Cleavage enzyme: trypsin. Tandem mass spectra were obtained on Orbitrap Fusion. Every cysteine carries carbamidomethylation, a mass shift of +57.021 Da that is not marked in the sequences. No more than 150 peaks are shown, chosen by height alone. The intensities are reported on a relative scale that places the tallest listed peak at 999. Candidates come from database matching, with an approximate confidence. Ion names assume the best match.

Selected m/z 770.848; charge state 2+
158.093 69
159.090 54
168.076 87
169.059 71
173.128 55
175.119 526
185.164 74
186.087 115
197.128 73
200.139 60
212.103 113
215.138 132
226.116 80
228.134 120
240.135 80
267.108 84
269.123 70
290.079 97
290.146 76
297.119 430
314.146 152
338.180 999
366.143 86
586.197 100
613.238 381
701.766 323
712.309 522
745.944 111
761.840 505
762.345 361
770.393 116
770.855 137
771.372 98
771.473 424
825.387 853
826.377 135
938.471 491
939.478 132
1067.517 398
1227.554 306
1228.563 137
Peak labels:
mz,ion
175.119,y1 +R
338.180,y2 +Y
613.238,y4 +CD
712.309,y5 +V
825.387,y6 +L
938.471,y7 +I
1067.517,y8 +E
1227.554,y9 +C
186.087,b2 +QG
314.146,b3 +Q
168.076,b2-H2O
169.059,b2-NH3
297.119,b3-NH3
586.197,b5-NH3
158.093,a2
761.840,p-H2O²⁺
290.079,int CE
762.345,p-H2O²⁺ M+1
939.478,y7 M+1
1228.563,y9 M+1
Sequence: QGQCEILVCDYR, 0.99
PTMs: only the fixed ones
Share of listed intensity explained: 73%
Precursor neutral mass: 1539.681 Da
Residues the ladder does not order: Q1-G2, C9-D10